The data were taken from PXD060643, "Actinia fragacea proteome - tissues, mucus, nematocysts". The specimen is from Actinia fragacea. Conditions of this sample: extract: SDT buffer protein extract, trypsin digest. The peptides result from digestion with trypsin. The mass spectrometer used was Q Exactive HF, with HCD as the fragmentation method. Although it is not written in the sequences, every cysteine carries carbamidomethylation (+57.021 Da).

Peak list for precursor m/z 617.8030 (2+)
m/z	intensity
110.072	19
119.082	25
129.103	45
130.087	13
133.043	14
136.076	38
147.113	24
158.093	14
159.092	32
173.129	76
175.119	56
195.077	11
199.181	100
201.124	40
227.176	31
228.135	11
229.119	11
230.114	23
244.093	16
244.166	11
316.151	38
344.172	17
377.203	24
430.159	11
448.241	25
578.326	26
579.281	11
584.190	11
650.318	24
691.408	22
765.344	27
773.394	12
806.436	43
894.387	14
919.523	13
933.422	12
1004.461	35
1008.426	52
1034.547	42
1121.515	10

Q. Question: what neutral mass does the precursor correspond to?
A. 1233.591 Da [(m/z − 1.00728) × 2].

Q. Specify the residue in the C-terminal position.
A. Lysine, symbol K.

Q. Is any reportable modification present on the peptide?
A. The answer is no.

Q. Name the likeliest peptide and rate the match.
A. LLNEDAMATEK (0.99)

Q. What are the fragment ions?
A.
  199.181 a2
  1008.426 y9
  129.103 y1-H2O
  227.176 b2
  765.344 y7
  448.241 y4
  377.203 y3
  650.318 y6
  147.113 y1
  894.387 y8
  130.087 y1-NH3
  430.159 internal NEDA
  579.281 y5
  1121.515 y10

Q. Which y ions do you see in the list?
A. y1, y3, y4, y5, y6, y7, y8, y9 and y10.

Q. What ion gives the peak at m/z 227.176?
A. The ion b2 accounts for m/z 227.176: the first 2 residues (LL), charge 1+.

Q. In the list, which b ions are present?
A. b2.

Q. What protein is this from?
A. Transaldolase (LOC116300238, A0A6P8IA19, Actinia tenebrosa), residues 286 to 296.